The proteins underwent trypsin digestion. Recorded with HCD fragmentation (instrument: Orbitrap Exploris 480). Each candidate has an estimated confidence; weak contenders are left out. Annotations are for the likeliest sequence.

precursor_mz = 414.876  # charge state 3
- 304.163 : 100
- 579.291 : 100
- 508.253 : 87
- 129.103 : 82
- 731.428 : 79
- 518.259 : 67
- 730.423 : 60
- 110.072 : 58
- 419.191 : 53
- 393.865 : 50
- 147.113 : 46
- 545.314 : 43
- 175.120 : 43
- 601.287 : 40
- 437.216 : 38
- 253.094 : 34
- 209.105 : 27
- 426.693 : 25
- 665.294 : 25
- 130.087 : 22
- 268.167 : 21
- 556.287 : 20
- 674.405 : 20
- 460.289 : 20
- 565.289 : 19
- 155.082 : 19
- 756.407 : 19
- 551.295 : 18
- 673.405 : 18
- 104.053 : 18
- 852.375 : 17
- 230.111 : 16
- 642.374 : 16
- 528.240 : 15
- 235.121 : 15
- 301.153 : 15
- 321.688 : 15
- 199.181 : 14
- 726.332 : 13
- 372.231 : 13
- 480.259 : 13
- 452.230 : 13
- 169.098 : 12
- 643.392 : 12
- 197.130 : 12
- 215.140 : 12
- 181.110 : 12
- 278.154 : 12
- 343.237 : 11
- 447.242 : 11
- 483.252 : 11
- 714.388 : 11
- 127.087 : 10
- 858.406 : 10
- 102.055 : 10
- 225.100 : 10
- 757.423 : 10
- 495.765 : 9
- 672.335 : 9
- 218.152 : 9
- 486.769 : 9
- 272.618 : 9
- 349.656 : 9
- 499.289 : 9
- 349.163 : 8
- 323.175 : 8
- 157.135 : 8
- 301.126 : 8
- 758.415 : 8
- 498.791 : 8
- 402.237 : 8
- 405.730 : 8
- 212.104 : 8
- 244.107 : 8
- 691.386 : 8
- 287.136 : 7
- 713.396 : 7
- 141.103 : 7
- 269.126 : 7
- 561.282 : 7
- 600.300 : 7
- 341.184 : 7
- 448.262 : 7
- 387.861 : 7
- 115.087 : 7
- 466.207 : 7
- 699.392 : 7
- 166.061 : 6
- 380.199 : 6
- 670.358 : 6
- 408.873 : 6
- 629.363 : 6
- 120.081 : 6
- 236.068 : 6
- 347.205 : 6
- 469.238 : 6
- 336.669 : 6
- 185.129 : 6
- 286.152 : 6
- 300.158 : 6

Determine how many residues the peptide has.
A total of 12 residues.

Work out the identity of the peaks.
147.11	y1 +K
278.15	y2 +M
448.26	y4 +GL
545.31	y5 +P
642.37	y6 +P
321.69	y6²⁺
699.39	y7 +G
756.41	y8 +G
447.24	y9²⁺ +H
495.77	y10²⁺ +P
253.09	b2 +DH
244.11	b4²⁺ +PH
272.62	b5²⁺ +G
301.13	b6²⁺ +G
349.66	b7²⁺ +P
852.38	b9 +PG
426.69	b9²⁺
129.10	y1-H2O
130.09	y1-NH3
225.10	a2
408.87	parent-H2O³⁺
212.10	internal-GGP
268.17	internal-PGL
349.16	internal-PHGG
104.05	M immonium
110.07	H immonium

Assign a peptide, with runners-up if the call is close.
1. DHPHGGPPGLMK	99%

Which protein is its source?
Uncharacterized protein (DVU_3117, Q726J0, Nitratidesulfovibrio vulgaris), residues 151 to 162.

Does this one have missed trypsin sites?
No missed sites.

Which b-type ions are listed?
b2, b4, b5, b6, b7 and b9.